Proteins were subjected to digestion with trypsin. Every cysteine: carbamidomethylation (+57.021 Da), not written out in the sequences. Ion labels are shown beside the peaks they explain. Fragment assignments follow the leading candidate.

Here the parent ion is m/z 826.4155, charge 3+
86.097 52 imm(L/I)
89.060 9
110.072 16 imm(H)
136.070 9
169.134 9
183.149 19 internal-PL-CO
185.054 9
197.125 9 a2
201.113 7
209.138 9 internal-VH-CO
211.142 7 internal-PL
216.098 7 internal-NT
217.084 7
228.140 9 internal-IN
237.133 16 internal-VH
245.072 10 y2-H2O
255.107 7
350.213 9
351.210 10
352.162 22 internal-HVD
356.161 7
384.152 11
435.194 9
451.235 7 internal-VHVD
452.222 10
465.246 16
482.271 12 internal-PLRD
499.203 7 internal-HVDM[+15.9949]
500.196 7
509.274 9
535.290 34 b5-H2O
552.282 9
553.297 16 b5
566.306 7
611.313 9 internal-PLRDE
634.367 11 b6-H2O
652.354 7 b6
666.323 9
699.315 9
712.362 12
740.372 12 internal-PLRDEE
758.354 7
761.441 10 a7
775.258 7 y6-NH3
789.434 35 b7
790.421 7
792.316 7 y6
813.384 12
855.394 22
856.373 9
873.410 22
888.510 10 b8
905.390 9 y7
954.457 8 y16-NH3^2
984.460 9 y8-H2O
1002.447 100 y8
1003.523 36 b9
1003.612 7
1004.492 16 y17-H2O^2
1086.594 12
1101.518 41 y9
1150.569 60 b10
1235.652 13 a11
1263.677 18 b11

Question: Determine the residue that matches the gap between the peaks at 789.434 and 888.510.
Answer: The gap is 99.076, which matches valine (V), residue mass 99.068.

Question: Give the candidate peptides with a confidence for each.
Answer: [-17.0265]-QLINTVHVDM[+15.9949]LIVPLRDEEDE 0.99